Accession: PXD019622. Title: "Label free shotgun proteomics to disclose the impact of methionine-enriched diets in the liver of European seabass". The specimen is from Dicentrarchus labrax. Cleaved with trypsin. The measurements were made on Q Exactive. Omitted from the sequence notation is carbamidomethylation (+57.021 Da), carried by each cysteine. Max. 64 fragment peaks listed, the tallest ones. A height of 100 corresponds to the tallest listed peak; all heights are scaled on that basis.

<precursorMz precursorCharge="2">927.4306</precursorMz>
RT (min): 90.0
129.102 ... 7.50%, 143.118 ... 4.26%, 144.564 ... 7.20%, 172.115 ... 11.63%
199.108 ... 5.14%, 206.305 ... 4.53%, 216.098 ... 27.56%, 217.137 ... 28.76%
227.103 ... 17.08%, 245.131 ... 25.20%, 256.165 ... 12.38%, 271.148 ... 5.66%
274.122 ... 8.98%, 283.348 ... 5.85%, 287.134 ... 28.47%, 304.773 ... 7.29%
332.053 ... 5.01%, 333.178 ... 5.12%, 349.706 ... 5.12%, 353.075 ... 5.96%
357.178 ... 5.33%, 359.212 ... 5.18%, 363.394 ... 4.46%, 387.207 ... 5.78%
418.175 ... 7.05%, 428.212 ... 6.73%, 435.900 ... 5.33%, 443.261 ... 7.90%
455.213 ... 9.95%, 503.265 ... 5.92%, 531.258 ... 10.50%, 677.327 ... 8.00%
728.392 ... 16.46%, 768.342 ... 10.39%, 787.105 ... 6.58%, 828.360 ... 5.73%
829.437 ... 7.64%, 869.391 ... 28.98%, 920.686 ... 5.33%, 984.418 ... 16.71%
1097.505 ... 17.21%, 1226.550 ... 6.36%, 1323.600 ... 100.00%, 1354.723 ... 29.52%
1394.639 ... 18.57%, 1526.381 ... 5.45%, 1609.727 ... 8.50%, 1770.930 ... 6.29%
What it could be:
  MISQAPELDTAM(ox)NFNR, near certain, 99%
Modifications: oxidation on M12
Chemical formula: C77H124N22O27S2
Precursor mass error: +1.0 ppm
Matched intensity: 61%
Bonds covered: 8 of 15
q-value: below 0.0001
Protein match: Complement C1q B chain (c1qb, A0A8C4EPF4)
Position in protein: 126-141
Taxon: Dicentrarchus labrax
Order not shown by the fragments: M1-I2, S3-Q4, A11-R16
Peak assignments: 199.108 -> int. PE-CO, 216.098 -> int. SQ, 217.137 -> a2, 227.103 -> int. PE, 245.131 -> b2, 287.134 -> int. SQA, 455.213 -> int. PELD, 503.265 -> a5, 531.258 -> b5, 768.342 -> y6, 869.391 -> y7, 984.418 -> y8, 1097.505 -> y9, 1226.550 -> y10, 1323.600 -> y11, 1394.639 -> y12, 1609.727 -> y14